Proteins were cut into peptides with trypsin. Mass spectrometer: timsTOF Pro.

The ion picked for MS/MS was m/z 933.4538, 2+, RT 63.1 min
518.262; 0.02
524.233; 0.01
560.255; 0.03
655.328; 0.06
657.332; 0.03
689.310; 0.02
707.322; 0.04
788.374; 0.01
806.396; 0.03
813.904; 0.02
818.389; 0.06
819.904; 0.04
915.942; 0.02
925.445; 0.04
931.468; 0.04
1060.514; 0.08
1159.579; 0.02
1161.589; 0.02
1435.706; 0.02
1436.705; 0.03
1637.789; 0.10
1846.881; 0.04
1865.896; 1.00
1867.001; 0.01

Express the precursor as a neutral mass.
Multiplying (m/z − 1.00728) by 2 gives a neutral mass of 1864.893 Da.

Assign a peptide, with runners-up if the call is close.
LDTTEFVELYHTGGQR [high, 99%]

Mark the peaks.
518.262 [y5], 560.255 [b5], 655.328 [y6], 689.310 [b6-H2O], 707.322 [b6], 788.374 [b7-H2O], 806.396 [b7], 818.389 [y7], 931.468 [y8], 1060.514 [y9], 1159.579 [y10], 1435.706 [y12], 1436.705 [y12 isotope], 1637.789 [y14], 1865.896 [p]